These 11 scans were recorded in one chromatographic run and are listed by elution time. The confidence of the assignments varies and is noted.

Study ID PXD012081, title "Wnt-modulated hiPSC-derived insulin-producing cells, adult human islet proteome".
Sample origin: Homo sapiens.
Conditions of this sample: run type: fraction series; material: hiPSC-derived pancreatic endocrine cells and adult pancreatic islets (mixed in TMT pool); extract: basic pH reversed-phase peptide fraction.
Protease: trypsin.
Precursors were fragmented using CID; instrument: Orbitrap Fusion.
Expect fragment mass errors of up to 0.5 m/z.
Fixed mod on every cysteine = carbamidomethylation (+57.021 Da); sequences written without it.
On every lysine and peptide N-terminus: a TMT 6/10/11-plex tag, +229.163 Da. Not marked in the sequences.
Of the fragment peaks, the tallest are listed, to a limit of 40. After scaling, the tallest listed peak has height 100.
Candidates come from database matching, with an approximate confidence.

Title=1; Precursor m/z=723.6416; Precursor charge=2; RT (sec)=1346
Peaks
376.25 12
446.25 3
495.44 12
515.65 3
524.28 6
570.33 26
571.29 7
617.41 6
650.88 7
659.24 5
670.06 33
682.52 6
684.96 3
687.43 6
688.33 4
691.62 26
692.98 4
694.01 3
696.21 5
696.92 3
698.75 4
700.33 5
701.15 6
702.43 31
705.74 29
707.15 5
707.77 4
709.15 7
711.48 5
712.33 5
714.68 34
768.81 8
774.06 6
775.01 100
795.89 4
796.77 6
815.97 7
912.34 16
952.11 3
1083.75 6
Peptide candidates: no peptide assigned

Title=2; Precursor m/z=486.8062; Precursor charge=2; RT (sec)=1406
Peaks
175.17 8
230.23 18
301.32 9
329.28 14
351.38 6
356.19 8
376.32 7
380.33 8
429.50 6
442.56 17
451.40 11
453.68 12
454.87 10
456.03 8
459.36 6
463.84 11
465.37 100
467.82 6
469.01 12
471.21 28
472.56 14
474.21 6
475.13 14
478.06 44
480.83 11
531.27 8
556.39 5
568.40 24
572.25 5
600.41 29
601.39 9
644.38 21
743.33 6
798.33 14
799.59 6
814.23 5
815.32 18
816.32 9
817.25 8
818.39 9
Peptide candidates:
* VLGTPTR - more likely than not
Annotated peaks: 175.17: y1 | 474.21: y4 | 531.27: y5 | 644.38: y6 | 329.28: b1 | 600.41: b4 | 356.19: y3-17 | 301.32: a1 | 478.06: p-18(2+) | 601.39: b4 isotope

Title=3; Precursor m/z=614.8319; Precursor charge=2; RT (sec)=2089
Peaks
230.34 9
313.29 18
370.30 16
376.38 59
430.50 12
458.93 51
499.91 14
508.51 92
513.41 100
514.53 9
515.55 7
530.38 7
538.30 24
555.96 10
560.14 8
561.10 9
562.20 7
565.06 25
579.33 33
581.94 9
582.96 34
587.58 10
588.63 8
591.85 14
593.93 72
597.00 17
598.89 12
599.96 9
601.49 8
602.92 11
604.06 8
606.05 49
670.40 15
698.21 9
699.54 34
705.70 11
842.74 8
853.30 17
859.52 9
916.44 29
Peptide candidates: no peptide assigned

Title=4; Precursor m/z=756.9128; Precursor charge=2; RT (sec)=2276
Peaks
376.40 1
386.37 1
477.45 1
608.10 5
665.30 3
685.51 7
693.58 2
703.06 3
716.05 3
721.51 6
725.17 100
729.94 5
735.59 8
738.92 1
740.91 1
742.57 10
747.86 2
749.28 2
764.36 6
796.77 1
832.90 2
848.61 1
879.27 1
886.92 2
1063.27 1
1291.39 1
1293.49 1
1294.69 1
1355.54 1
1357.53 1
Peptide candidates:
* GVTM(+15.99)DVGMTK - highly likely
Modifications: oxidation on M4
Formula: C58[13C]8H115N13[15N]2O20S2
Species: Homo sapiens
Annotated peaks: 665.30: y4 | 764.36: y5 | 721.51: a5 | 747.86: p-18(2+)

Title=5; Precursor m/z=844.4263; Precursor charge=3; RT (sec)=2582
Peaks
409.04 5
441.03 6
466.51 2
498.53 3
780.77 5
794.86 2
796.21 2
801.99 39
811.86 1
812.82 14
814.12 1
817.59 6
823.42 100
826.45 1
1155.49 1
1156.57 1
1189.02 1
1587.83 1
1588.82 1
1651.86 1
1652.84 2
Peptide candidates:
* M(+15.99)QEVVANLQYDDGSGM(+15.99)KR - about even
Annotated peaks: 823.42: y5 | 441.03: y6(2+) | 498.53: y7(2+) | 1651.86: b12 | 817.59: b12-18(2+) | 1652.84: b12 isotope

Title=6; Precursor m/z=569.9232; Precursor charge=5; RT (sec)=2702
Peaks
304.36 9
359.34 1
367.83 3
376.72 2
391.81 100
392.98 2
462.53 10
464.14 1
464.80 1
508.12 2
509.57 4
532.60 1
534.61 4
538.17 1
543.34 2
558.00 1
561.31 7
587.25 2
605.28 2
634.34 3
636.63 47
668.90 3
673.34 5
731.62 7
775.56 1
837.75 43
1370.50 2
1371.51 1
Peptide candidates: no confident match

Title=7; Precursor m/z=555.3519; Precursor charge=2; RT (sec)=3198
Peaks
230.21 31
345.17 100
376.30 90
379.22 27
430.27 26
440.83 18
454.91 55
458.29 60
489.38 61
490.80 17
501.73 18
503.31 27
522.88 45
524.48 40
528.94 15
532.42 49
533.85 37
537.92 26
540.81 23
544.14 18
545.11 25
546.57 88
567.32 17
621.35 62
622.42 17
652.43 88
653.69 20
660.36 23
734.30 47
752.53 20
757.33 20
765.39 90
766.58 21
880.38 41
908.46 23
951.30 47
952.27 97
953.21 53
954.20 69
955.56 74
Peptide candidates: no peptide assigned

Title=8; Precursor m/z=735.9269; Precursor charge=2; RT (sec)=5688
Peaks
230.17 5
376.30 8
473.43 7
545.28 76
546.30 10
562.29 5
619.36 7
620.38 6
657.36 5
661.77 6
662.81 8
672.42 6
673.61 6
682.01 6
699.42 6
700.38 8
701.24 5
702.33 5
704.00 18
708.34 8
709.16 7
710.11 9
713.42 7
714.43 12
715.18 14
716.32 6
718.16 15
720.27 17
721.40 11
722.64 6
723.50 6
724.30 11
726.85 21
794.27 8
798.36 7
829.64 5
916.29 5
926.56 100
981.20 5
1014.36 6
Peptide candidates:
* LSDPGVGLGALSR - less likely
Annotated peaks: 829.64: y9 | 926.56: y10 | 545.28: b3 | 699.42: b5 | 798.36: b6 | 726.85: p-18(2+) | 546.30: b3 isotope

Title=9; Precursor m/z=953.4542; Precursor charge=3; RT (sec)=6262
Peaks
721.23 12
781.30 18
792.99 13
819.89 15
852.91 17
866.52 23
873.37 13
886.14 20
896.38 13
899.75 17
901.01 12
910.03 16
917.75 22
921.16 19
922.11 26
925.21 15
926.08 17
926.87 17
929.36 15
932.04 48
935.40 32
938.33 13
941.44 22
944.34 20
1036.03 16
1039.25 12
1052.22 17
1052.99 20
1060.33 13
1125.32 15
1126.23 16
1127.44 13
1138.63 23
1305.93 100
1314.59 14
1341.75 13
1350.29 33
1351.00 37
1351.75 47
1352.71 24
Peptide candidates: none found

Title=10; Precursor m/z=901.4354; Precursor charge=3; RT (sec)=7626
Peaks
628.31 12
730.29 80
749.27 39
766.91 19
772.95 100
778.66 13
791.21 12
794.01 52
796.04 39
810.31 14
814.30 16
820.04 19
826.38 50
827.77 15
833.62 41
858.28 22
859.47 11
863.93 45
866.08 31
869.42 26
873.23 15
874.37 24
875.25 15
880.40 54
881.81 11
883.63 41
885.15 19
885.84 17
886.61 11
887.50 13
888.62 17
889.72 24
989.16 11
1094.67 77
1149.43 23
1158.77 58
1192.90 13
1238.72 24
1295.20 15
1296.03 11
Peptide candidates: no reliable match

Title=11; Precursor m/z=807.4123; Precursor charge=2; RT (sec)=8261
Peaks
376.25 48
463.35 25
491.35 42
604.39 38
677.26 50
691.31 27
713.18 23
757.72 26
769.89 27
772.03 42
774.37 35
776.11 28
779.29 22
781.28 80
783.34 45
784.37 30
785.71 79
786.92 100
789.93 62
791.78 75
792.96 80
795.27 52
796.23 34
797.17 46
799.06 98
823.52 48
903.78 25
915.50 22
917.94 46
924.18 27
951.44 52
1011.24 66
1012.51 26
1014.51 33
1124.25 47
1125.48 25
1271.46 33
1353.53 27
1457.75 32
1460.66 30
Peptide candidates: unidentified